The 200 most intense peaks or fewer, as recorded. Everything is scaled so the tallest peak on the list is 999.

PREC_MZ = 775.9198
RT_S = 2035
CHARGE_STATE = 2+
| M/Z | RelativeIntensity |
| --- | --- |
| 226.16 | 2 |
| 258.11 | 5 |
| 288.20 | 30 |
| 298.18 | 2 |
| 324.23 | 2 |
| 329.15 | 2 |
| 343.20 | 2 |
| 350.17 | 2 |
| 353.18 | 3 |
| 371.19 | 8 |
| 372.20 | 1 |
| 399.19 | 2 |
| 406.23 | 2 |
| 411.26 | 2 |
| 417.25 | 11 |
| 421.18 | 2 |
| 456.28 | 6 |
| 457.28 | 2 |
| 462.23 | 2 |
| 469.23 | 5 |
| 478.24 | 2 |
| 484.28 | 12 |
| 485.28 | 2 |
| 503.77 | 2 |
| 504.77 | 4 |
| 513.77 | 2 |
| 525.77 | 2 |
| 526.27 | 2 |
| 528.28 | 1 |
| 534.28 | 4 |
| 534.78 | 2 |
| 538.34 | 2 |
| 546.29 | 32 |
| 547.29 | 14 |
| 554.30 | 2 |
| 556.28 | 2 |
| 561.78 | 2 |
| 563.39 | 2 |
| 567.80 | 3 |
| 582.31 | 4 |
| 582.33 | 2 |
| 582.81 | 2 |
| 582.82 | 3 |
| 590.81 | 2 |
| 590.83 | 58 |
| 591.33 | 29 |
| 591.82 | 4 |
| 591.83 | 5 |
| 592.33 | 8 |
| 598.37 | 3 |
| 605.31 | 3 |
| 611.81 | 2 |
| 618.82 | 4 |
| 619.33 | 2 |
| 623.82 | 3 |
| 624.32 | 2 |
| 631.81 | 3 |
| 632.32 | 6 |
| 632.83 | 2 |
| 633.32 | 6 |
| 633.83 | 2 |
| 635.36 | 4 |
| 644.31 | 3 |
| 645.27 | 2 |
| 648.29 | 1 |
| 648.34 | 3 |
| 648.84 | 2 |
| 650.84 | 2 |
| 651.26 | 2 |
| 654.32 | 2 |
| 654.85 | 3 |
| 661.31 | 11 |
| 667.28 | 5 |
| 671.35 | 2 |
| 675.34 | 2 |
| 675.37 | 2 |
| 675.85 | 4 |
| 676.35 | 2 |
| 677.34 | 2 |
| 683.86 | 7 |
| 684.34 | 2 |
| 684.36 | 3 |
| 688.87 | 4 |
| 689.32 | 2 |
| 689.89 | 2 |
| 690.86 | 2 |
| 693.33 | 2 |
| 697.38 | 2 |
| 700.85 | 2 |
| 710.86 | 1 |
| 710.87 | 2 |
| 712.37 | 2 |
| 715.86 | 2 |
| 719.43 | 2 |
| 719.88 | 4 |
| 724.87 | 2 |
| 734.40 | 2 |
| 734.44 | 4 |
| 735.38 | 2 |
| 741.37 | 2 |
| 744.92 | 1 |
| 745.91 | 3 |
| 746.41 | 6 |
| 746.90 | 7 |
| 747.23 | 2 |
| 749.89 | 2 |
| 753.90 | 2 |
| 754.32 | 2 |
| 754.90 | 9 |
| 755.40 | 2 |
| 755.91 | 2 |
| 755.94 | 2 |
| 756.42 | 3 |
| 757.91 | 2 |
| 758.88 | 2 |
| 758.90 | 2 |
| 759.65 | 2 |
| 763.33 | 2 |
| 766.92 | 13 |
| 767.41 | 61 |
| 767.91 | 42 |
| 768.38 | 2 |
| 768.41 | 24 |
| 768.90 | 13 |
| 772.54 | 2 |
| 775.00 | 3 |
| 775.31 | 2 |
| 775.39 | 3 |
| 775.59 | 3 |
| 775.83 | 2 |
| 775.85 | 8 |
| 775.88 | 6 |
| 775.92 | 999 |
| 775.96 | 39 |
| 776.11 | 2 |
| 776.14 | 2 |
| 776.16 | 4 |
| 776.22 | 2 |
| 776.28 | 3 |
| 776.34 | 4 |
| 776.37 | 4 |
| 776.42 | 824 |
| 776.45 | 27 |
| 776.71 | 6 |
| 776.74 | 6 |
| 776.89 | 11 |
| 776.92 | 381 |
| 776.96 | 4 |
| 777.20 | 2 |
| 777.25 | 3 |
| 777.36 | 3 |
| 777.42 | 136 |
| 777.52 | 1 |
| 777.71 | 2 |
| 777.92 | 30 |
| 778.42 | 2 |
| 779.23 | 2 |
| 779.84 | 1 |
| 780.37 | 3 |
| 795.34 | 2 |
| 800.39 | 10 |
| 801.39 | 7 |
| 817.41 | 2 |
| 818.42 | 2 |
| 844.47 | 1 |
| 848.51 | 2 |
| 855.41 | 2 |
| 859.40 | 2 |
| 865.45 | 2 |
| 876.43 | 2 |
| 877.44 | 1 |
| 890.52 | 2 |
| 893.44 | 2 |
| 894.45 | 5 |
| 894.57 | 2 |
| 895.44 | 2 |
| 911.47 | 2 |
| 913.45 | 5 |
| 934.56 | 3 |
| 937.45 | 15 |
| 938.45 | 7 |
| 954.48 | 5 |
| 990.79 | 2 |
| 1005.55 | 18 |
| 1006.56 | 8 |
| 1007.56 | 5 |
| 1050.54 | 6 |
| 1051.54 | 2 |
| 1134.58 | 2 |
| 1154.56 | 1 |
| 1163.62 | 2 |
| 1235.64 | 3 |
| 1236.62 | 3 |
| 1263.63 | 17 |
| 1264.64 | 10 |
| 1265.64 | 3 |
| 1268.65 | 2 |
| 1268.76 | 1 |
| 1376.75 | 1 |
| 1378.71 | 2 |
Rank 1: unassigned

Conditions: organism=Adineta vaga. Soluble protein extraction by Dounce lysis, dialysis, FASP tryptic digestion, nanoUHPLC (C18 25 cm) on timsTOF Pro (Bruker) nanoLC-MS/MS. Conditions of this sample: material: whole animal soluble protein extract. Proteolysis: trypsin. The experiment used timsTOF Pro as its mass spectrometer.